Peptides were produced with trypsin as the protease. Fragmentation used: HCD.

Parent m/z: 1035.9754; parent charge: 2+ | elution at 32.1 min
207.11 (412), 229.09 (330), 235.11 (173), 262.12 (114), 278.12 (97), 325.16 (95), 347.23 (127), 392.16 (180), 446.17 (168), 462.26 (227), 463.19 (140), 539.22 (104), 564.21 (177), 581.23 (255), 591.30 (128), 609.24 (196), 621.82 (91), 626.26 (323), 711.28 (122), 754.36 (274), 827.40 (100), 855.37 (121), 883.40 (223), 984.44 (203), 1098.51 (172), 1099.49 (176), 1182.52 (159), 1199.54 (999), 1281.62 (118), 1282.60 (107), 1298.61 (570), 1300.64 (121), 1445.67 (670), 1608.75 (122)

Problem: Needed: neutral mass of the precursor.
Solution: 2069.936 Da = 2 × (m/z − 1.00728).

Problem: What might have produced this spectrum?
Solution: {"SFNNYFVTNTEYEDSLK": 0.99}

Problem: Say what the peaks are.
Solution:
207.11 → a2
229.09 → internal NN
235.11 → b2
262.12 → internal FN
278.12 → internal NY
347.23 → y3
392.16 → internal NNY
446.17 → b4-NH3
462.26 → y4
463.19 → b4
539.22 → internal FNNY
591.30 → y5
609.24 → b5-NH3
626.26 → b5
754.36 → y6
855.37 → b7-NH3
883.40 → y7
984.44 → y8
1098.51 → y9
1182.52 → y10-NH3
1199.54 → y10
1298.61 → y11
1445.67 → y12
1608.75 → y13

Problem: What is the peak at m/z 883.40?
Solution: It is y7 at m/z 883.40: the last 7 residues (EYEDSLK), charge 1+.

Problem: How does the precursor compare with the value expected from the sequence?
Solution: The m/z should be 1035.9682 in theory, so the error is +7.0 ppm.

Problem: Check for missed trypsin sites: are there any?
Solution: Zero missed sites.

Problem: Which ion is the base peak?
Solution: Identity of m/z 1199.54: y10 - the last 10 residues (TNTEYEDSLK), charge 1+.